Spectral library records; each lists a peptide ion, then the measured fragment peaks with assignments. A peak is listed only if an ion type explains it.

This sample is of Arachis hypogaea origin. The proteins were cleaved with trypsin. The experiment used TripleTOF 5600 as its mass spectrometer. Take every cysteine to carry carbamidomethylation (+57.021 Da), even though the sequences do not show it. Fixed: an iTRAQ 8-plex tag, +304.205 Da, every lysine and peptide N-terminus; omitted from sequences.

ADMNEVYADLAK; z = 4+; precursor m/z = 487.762
102.055  50 = immonium E
104.054  65 = immonium M
136.076  779 = immonium Y
201.122  128 = int(EV-CO)
207.114  187 = int(YA-CO)
229.118  50 = int(EV)
235.109  185 = int(YA)
300.154  52 = int(ADL)
305.212  125 = whole tag
343.161  54 = int(NEV)
348.260  41 = a1
350.137  238 = int(YAD)
376.248  329 = b1
451.316  839 = y1
491.278  999 = b2
522.354  483 = y2
594.319  44 = a3
622.319  222 = b3
635.429  38 = y3
736.367  278 = b4
750.471  86 = y4
865.399  511 = b5
947.434  62 = b6-NH3
964.465  131 = b6
Estimated confidence: 0.99

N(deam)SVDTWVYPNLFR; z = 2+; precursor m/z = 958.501
159.091  96 = immonium W
175.120  265 = y1
305.210  95 = whole tag
325.185  152 = int(PNL)
420.240  999 = b1
507.276  219 = b2
532.295  81 = y4-NH3
629.346  210 = y5-NH3
646.355  157 = y5
721.366  152 = b4
809.430  79 = y6
908.494  85 = y7
1008.485  120 = b6
1107.571  79 = b7
1195.631  299 = y9
1270.613  92 = b8
1310.637  108 = y10
1496.732  124 = y12
Estimated confidence: 0.99